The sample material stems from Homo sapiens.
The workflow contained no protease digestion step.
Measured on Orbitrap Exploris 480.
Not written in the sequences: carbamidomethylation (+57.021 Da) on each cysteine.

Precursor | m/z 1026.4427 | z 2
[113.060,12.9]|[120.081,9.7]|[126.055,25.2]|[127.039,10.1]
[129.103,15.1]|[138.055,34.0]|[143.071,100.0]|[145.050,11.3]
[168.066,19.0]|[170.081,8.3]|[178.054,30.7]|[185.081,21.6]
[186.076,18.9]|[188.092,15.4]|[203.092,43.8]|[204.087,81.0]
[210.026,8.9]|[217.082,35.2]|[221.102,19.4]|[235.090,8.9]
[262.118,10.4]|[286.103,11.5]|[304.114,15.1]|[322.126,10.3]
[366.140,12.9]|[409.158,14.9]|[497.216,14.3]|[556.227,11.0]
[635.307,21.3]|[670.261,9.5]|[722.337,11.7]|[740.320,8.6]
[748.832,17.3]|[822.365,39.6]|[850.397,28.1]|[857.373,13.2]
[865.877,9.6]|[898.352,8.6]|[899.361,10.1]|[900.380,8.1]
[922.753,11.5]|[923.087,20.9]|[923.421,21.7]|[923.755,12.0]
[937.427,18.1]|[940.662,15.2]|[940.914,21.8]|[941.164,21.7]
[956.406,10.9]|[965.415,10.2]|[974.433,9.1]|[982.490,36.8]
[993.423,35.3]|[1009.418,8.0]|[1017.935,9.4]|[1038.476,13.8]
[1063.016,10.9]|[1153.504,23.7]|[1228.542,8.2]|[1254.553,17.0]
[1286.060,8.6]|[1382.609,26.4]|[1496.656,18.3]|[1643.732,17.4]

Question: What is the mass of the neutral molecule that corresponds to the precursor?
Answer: The calculation (m/z − 1.00728) × 2 returns 2050.871 Da.

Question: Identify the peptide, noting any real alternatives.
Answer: KVDYESQSTDTQNFSSES
Chance of being right: 0.99

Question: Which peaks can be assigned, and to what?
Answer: 235.090 is y2 | 322.126 is y3 | 409.158 is y4 | 556.227 is y5 | 635.307 is b5 | 722.337 is b6 | 850.397 is b7 | 937.427 is b8 | 1038.476 is b9 | 1153.504 is b10 | 1254.553 is b11 | 1382.609 is b12 | 1496.656 is b13 | 748.832 is b13++ | 1643.732 is b14 | 822.365 is b14++ | 865.877 is b15++ | 217.082 is y2-H2O | 304.114 is y3-H2O | 740.320 is b13-NH3++ | 857.373 is b15-NH3++ | 965.415 is b17-NH3++ | 1017.935 is precursor-NH3++ | 120.081 is imm F

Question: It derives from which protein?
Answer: Insulin-like growth factor-binding protein 3 (IGFBP3, P17936), residues 187 to 204.

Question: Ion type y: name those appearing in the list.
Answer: y2, y3, y4 and y5.

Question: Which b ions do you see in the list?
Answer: b5, b6, b7, b8, b9, b10, b11, b12, b13, b14 and b15.

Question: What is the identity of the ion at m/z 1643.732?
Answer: At m/z 1643.732 the ion is b14, which denotes the first 14 residues (KVDYESQSTDTQNF), charge 1+.